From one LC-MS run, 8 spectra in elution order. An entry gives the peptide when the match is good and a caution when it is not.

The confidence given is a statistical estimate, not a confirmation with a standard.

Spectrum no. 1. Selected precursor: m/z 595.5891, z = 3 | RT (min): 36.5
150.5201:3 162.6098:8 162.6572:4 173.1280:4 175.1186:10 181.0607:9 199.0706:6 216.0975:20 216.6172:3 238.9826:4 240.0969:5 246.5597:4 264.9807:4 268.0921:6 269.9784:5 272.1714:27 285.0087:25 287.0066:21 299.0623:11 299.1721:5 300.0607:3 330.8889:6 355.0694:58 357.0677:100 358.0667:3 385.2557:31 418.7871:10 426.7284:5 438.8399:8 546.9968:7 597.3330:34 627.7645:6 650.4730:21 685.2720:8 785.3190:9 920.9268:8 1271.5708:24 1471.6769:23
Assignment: SQSLSC[Carbamidomethyl]DKDS[Phospho]PDLPR (confidence 80%); else SQSLS[Phospho]C[Carbamidomethyl]DKDSPDLPR (confidence 10%)
Interpreted peaks for the first candidate: 175.12 y1+ | 199.07 b2-NH3+ | 216.10 b2+ | 272.17 y2+ | 299.17 y5++ | 385.26 y3+ | 597.33 y5+ | 685.27 y11++ | 1271.57 y11-H3PO4+ | 1471.68 y13-H3PO4+

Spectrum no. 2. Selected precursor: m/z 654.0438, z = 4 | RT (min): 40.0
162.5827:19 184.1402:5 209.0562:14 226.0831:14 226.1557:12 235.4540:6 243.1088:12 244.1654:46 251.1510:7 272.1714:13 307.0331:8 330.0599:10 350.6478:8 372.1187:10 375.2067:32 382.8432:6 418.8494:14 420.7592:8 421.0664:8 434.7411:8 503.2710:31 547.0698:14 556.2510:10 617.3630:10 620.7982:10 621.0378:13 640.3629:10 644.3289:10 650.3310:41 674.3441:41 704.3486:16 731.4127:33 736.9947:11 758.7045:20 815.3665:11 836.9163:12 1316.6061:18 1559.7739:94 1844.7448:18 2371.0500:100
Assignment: NQYGSS[Phospho]HSLPDVQDHHIKDMPK (confidence 30%); else NQYGS[Phospho]SHSLPDVQDHHIKDMPK (confidence 25%); else NQYGSSHS[Phospho]LPDVQDHHIKDMPK (confidence 20%); else NQY[Phospho]GSSHSLPDVQDHHIKDMPK (confidence 15%)
Interpreted peaks for the first candidate: 226.08 b2-NH3+ | 226.16 y2-H2O+ | 243.11 b2+ | 244.17 y2+ | 251.15 int(HI) | 375.21 y3+ | 434.74 y7++ | 503.27 y8++ | 674.34 y11++ | 731.41 y6+ | 836.92 y14++ | 1559.77 y13+ | 2371.05 y20+

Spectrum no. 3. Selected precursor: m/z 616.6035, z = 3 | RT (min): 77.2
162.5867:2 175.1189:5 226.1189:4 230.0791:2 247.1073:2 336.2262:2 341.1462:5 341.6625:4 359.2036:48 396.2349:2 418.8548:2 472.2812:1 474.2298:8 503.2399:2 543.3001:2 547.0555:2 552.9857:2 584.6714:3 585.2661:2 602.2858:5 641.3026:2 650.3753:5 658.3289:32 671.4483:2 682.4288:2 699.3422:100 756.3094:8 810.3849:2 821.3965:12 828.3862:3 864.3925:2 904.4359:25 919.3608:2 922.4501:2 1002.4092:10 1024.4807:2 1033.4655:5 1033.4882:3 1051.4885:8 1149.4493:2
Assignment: RGLS[Phospho]FDYTEPQDPSR (confidence 99%)
Chemical formula: C76H115N22O30P
Interpreted peaks: 175.12 y1+ | 226.12 int(PQ) | 341.15 int(PQD) | 341.66 y6-NH3++ | 359.20 y3+ | 396.23 b4-H3PO4+ | 474.23 y4+ | 543.30 b5-H3PO4+ | 585.27 y5-NH3+ | 602.29 y5+ | 658.33 b6-H3PO4+ | 699.34 y6+ | 756.31 b6+ | 810.38 y7-H2O+ | 821.40 b7-H3PO4+ | 828.39 y7+ | 919.36 b7+ | 922.45 b8-H3PO4+ | 1002.41 b8-H2O+ | 1051.49 b9-H3PO4+ | 1149.45 b9+

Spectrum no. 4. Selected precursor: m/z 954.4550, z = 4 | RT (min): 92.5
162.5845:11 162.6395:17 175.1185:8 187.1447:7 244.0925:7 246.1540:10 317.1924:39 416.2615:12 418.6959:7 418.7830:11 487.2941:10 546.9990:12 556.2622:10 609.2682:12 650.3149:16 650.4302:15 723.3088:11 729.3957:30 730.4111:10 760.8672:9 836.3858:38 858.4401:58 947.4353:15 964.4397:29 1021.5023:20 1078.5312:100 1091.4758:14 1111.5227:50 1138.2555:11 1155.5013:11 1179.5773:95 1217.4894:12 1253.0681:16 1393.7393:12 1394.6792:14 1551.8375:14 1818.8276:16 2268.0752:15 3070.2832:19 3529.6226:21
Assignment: NEHEVNIQFPEKNDENQDQITITGYEQNAVAAR (confidence 99%)
Chemical formula: C161H248N48O60
Interpreted peaks: 175.12 y1+ | 244.09 b2+ | 246.15 y2+ | 317.19 y3+ | 416.26 y4+ | 418.70 b7++ | 487.29 y5+ | 556.26 b9++ | 609.27 b5+ | 723.31 b6+ | 729.40 y7+ | 836.39 b7+ | 858.44 y8+ | 947.44 b8-NH3+ | 964.44 b8+ | 1021.50 y9+ | 1078.53 y10+ | 1111.52 b9+ | 1179.58 y11+ | 1253.07 b21-H2O++

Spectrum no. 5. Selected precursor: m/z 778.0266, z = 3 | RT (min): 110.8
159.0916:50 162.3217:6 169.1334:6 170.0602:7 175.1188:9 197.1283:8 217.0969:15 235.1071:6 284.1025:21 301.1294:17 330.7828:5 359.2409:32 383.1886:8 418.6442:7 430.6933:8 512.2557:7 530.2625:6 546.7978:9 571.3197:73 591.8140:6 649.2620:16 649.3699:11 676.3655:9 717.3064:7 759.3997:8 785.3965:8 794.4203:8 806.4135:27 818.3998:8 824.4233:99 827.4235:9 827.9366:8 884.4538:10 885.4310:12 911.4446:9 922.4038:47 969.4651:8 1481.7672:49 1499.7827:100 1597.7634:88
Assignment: FDWNATPTTTFKPSS[Phospho]PDLAR (confidence 80%); else FDWNATPTTTFKPS[Phospho]SPDLAR (confidence 10%)
Interpreted peaks for the first candidate: 159.09 Imm-W | 175.12 y1+ | 235.11 a2+ | 301.13 int(WN) | 359.24 y3+ | 571.32 y5+ | 676.37 int(PTTTFK) | 717.31 b6-H2O+ | 824.42 y8-H3PO4+ | 885.43 y16++ | 922.40 y8+ | 1499.78 y14-H3PO4+ | 1597.76 y14+

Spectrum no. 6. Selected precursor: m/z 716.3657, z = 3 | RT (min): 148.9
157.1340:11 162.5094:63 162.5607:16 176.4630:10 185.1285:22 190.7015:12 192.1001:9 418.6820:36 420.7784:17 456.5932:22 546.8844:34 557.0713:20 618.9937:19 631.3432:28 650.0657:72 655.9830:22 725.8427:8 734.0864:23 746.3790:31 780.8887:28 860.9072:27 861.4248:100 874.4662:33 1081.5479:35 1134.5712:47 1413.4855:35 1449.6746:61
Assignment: LAEITAVWEEMKDTLQNR (confidence 90%)
Chemical formula: C93H151N25O31S
Interpreted peaks: 157.13 a2+ | 185.13 b2+ | 631.34 y5+ | 746.38 y6+ | 860.91 y14++ | 874.47 y7+ | 1134.57 y9+ | 1449.67 y11+

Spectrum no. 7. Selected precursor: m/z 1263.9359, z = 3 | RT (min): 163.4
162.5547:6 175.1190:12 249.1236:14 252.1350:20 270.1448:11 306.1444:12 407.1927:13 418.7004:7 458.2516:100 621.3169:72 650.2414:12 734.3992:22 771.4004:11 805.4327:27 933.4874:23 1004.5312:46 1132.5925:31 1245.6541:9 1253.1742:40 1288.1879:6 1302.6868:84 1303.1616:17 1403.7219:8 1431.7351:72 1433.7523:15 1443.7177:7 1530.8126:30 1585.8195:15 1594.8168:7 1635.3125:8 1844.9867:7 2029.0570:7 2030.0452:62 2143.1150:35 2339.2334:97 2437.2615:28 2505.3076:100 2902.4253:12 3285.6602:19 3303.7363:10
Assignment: SAFTPATLSGSS[Phospho]PS[Phospho]PVLGQGEKVEGLQAQALYPWR (confidence 50%); else SAFTPAT[Phospho]LSGSSPS[Phospho]PVLGQGEKVEGLQAQALYPWR (confidence 20%); else SAFTPATLS[Phospho]GSSPS[Phospho]PVLGQGEKVEGLQAQALYPWR (confidence 20%); else SAFTPATLSGS[Phospho]SPS[Phospho]PVLGQGEKVEGLQAQALYPWR (confidence 5%)
Interpreted peaks for the first candidate: 175.12 y1+ | 249.12 int(FT) | 252.14 int(TPA-H2O) | 270.14 int(TPA) | 306.14 b3+ | 407.19 b4+ | 458.25 y3+ | 621.32 y4+ | 734.40 y5+ | 771.40 b8-H2O+ | 805.43 y6+ | 933.49 y7+ | 1004.53 y8+ | 1132.59 y9+ | 1245.65 y10+ | 1253.17 y23-H3PO4++ | 1302.69 y11+ | 1431.74 y12+ | 1530.81 y13+ | 1594.82 y30-H3PO4++ | 1844.99 y16+ | 2030.05 y18+ | 2143.12 y19+ | 2339.23 y21+ | 2505.31 y23-H3PO4+ | 3285.66 y31-H3PO4+

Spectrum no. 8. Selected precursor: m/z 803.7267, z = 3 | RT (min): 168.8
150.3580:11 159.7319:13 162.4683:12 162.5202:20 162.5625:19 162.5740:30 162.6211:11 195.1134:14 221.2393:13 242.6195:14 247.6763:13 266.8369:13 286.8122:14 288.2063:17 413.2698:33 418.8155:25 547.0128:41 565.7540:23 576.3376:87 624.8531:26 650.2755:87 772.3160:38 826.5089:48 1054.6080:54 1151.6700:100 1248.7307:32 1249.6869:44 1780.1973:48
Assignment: ELS[Phospho]PS[Phospho]PVPPPPPPMPSLLQLR (confidence 90%)
Chemical formula: C104H171N25O34P2S
Interpreted peaks: 195.11 int(PP) | 288.21 y2+ | 576.34 y10++ | 624.85 y11++ | 772.32 b7-H3PO4+ | 826.51 y7+ | 1054.61 y9+ | 1151.67 y10+ | 1248.73 y11+

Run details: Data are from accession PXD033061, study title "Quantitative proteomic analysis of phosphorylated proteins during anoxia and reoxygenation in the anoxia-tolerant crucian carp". Species: Carassius carassius. The study asks how protein phosphorylation in the brain and liver of the anoxia-tolerant crucian carp changes during anoxia and reoxygenation. Fish were kept 5 days in normoxia, 5 days in anoxia, or 5 days in anoxia followed by 1 day of reoxygenation, and phosphopeptides were quantified label-free. This deposit holds only brain runs. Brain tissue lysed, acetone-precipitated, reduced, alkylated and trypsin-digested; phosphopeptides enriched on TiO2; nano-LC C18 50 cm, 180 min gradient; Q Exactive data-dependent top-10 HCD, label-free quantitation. Digestion: trypsin. Data acquired on Q Exactive.